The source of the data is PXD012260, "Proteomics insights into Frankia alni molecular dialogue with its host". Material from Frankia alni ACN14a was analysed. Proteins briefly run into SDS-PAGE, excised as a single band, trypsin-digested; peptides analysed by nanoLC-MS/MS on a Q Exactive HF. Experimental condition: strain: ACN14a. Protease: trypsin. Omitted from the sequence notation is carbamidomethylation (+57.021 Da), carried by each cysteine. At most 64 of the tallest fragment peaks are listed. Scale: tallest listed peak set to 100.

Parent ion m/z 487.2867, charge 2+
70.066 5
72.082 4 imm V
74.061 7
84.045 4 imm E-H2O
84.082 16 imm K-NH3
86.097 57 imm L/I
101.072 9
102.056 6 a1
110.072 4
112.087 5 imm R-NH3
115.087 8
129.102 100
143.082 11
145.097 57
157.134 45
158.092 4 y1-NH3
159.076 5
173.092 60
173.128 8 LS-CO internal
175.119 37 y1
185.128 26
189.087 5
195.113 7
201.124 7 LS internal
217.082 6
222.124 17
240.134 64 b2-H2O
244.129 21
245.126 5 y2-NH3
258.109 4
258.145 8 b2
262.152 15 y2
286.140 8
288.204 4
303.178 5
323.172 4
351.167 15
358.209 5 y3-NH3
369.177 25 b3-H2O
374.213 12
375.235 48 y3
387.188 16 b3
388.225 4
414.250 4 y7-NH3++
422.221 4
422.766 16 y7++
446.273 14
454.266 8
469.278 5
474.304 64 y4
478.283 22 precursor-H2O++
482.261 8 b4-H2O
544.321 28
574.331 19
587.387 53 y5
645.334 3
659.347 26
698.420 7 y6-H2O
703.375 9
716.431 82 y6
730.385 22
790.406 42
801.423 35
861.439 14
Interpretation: EKEIVLSR - secure
PTMs: none
Chemical formula: C42H76N12O14
Precursor mass error: -1.6 ppm
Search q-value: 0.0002
From protein: AAA+ ATPase domain-containing protein (FRAAL1932, Q0RPF1)
Location: 217-224
Organism: Frankia alni
Measured neutral mass: 972.559 Da
Probably mixed in: TAAADGLAGAR, 2+, precursor 487.26. Ions: b2 173.09, b3 244.13, y3 303.18, y4 374.21, y6 544.32, y7 659.35, y8 730.39, y9 801.42